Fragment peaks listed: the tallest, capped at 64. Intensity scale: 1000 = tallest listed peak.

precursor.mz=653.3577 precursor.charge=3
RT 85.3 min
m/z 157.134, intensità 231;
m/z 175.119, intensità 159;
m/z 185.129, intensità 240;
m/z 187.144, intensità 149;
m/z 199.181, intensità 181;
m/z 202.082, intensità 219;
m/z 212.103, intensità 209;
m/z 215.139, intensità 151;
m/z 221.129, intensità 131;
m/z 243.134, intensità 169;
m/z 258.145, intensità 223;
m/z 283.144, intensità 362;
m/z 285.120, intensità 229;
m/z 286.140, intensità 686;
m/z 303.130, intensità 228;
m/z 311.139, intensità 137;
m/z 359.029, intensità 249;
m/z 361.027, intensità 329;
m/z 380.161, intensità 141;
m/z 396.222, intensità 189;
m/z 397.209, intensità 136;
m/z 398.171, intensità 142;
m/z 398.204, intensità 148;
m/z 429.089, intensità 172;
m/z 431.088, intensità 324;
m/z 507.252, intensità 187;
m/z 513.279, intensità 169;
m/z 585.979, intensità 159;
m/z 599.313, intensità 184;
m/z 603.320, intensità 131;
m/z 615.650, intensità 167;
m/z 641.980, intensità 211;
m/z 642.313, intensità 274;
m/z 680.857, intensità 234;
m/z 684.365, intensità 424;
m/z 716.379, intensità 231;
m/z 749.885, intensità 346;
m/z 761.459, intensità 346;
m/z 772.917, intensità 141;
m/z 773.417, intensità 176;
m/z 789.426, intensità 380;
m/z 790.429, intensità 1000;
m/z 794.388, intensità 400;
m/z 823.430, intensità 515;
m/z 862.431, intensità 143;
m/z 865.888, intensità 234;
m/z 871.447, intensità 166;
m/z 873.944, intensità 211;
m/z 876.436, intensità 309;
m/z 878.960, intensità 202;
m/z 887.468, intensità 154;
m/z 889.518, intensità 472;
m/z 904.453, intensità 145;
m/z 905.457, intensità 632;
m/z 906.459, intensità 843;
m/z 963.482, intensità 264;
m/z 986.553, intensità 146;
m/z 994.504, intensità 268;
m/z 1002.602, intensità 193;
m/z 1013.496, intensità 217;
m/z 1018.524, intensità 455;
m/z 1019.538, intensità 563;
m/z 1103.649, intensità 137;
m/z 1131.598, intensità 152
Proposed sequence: LAQTLATQLFQMVHTQK
Est. probability: 99%
Formula: C87H144N24O25S
Precursor error: +2.9 ppm
Matched intensity: 18%
Bond coverage: 8 of 16
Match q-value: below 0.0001
Source protein: Arfaptin-1 isoform X1 (Arfip1, A0A9J7F6V8)
Protein's organism: Cricetulus griseus
Observed mass: 1957.051 Da
Explained peaks: 1018.524 = y(8); 185.129 = b(2); 680.857 = y(11) 2+; 716.379 = y(12) 2+; 157.134 = a(2); 258.145 = y(2)-NH3; 878.960 = y(15)-NH3 2+; 396.222 = b(4)-H2O; 773.417 = y(13) 2+ M+1; 513.279 = y(4); 871.447 = y(7); 887.468 = y(15) 2+; 1131.598 = y(9); 772.917 = y(13) 2+; 397.209 = b(4)-NH3

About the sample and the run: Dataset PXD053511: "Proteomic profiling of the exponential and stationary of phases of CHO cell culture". Origin (species): Cricetulus griseus. Recorded for this sample: strain: CHO-K1GS (non-antibody producing); material: cell pellet; medium: CD FortiCHO with 4 mM L-glutamine; treatment: cycloheximide before harvest; dose: 100 µg/ml for 5 min; time: 96 h (exponential phase). Protease for the digest: trypsin. Spectra were recorded on Orbitrap Eclipse using HCD fragmentation.